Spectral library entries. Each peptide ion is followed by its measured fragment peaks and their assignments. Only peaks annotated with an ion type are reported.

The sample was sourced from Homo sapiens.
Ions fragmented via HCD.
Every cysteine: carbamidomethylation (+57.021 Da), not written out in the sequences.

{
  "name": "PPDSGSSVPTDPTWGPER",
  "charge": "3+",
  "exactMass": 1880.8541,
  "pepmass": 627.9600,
  "x": [159.092,171.113,199.108,296.124,314.135,401.215,412.705,421.712,458.236,479.224,541.225,569.270,578.276,610.245,621.956,644.316,699.331,709.317,727.326,745.364,824.403,842.417,925.426,957.440,1040.456,1058.494,1137.530,1155.545],
  "RelativeIntensity": [1398,933,1149,2660,3343,1142,775,5475,4742,819,637,2760,6767,1390,2141,3302,1667,3764,10000,1695,1190,7365,666,1329,4194,1055,733,1681],
  "ann": ["immonium W","int PT-CO","int PT","int PTD-H2O","int PTD","y3","y7-H2O^2","y7^2","y4","y8^2","b6","y10-H2O^2","y10^2","b7-H2O","parent-H2O^3","y5","a8","b8-H2O","b8","y6","y7-H2O","y7","b10","y8","b11","y9","y10-H2O","y10"]
}
Match confidence: confident, 99%

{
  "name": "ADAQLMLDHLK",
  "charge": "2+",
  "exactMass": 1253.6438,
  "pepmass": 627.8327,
  "x": [147.114,159.077,187.072,200.104,251.151,258.110,260.198,313.189,315.132,366.179,368.158,386.169,397.258,490.276,490.770,497.219,499.253,512.286,534.802,625.370,738.398,756.411,869.496,980.529,997.557,1068.594],
  "RelativeIntensity": [1265,1610,4041,4480,1445,2369,1320,950,1288,1495,1232,2188,3562,1318,1660,1135,1425,2732,1125,4048,842,10000,9062,1750,1232,1097],
  "ann": ["y1","a2","b2","int AQ","int HL","b3","y2","y5^2","int DAQ","int LDH","b4-H2O","b4","y3","y8-H2O^2","y8-NH3^2","int MLDH","b5","y4","y9^2","y5","y6-H2O","y6","y7","y8-NH3","y8","y9"]
}
Match confidence: confident, 99%

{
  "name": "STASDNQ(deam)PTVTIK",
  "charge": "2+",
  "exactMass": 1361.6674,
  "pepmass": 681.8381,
  "x": [147.112,161.092,171.076,189.086,199.107,242.113,260.197,361.242,658.411,787.456,901.497,1016.517,1103.556,1174.579],
  "RelativeIntensity": [1811,818,4754,3180,1474,4809,718,3667,10000,1902,3221,3499,6288,2944],
  "ann": ["y1","a2","b2-H2O","b2","int PT","b3-H2O","y2","y3","y6","y7","y8","y9","y10","y11"]
}
Match confidence: probable, 90%
Lower-ranked matches: STASDN(deam)QPTVTIK (unlikely, 5%)

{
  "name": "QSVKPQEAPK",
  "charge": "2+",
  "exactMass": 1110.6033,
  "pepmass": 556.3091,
  "x": [129.102,147.113,198.087,216.097,226.154,244.165,297.156,315.165,315.203,399.229,425.250,492.278,547.304,547.800,554.291,669.357,780.396,797.450,850.439,851.428,896.512],
  "RelativeIntensity": [2852,555,705,411,699,4004,658,483,1061,428,582,469,6904,10000,677,4878,572,1000,953,1001,689],
  "ann": ["y1-H2O","y1","b2-H2O","b2","y2-H2O","y2","b3-H2O","b3","y3","y7^2","b4-H2O","y9^2","parent-H2O^2","parent-NH3^2","y5-H2O","y6","b7-NH3","y7","b8-H2O","b8-NH3","y8"]
}
Match confidence: confident, 99%

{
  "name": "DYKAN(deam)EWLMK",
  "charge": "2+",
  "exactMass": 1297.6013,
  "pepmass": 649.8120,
  "x": [129.103,130.087,136.077,147.114,159.093,251.104,278.155,292.169,374.218,391.240,431.159,478.234,502.256,510.766,544.245,577.318,592.298,641.304,706.366,722.304,821.389,874.422,892.426,908.388,1020.523],
  "RelativeIntensity": [10000,1786,2310,2883,1237,4917,3623,1077,1360,1448,970,988,524,4656,504,1440,3096,1127,1155,864,2720,856,9692,1335,2922],
  "ann": ["y1-H2O","y1-NH3","immonium Y","y1","immonium W","a2","y2","int YK","y3-NH3","y3","int N(deam)EW","b4","y8-NH3^2","y8^2","int N(deam)EWL","y4","y9^2","parent-NH3^2","y5","b6","y6","y7-H2O","y7","b7","y8"]
}
Match confidence: confident, 99%